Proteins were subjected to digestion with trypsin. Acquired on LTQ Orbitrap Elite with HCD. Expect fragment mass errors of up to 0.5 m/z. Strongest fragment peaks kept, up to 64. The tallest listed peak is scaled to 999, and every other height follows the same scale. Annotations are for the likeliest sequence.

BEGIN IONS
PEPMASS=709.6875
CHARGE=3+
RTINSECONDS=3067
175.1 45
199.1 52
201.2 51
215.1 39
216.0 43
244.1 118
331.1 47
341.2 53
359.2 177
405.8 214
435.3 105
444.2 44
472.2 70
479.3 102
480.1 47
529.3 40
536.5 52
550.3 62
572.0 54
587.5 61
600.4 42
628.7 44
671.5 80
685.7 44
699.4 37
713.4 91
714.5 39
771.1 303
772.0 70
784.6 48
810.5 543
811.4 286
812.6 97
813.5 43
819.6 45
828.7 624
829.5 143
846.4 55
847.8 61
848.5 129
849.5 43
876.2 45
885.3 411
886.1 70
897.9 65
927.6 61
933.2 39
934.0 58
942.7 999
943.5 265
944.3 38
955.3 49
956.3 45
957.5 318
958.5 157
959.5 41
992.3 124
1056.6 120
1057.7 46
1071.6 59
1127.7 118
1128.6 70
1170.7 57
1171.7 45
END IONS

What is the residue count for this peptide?
The peptide is 20 residues long.

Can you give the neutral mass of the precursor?
It is 2126.041 Da, since (m/z − 1.00728) × 3 gives that value.

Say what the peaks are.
{"y_17++": 942.7, "y_15++": 828.7, "y_6": 810.5, "y_16++": 885.3, "y_7": 957.5, "y_14++": 771.1, "y_6 iso1": 811.4, "y_6++": 405.8, "b_4": 359.2, "y_7 iso1": 958.5, "y_18++": 992.3, "y_8": 1056.6, "y_9": 1127.7, "b_3": 244.1, "y_3": 435.3, "y_7++": 479.3, "y_5": 713.4, "y_9 iso1": 1128.6, "b_5": 472.2, "y_4": 550.3, "b_12": 1071.6, "b_13": 1170.7, "b_4-H2O": 341.2, "b_12++": 536.5, "a_4": 331.1, "y_8 iso1": 1057.7, "b_13 iso1": 1171.7, "y_1": 175.1, "a_5": 444.2, "y_5 iso1": 714.5}

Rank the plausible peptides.
SGVDLDGNGGKAVFPYDFLR
Chance of being right: 0.99

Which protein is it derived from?
Uncharacterized protein (Ccel_3182, B8I0E6, Ruminiclostridium cellulolyticum), residues 206 to 225.

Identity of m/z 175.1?
m/z 175.1 is assigned as y_1, that is, the last residue (R), charge 1+.